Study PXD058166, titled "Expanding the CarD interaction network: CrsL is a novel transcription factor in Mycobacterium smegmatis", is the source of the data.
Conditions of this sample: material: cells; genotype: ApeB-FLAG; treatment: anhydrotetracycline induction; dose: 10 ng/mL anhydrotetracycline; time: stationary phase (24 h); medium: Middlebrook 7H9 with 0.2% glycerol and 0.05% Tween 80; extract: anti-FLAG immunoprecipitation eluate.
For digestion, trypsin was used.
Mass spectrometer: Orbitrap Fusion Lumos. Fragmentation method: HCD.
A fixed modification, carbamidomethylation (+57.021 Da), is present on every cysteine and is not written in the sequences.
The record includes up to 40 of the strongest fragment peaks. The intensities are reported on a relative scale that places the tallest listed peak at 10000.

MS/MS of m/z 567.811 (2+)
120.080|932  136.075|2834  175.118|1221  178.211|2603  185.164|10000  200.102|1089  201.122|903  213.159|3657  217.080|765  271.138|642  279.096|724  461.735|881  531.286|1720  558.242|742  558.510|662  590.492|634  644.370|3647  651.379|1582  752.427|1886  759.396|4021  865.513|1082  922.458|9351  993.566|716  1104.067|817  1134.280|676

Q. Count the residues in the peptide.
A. Number of residues: 9.

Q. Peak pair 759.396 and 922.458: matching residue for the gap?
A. Difference 163.062, in line with tyrosine (Y) (residue mass 163.063).

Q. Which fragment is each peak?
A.
136.075 imm Y
175.118 y1+
185.164 a2+
213.159 b2+
279.096 YD internal
461.735 y7++
531.286 y4+
644.370 y5+
759.396 y6+
922.458 y7+

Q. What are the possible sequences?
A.
1. LVYDLQLDR, near certain, 99%

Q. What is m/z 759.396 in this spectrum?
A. The peak at m/z 759.396 is the ion y6+, which here means the last 6 residues (DLQLDR), charge 1+.

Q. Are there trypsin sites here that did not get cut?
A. None.

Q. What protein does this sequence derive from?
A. DUF6779 domain-containing protein (MSMEI_5940, I7FU42), residues 82 to 90; it is shared, with other genes numbering 1.

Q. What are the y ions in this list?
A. y1, y4, y5, y6 and y7.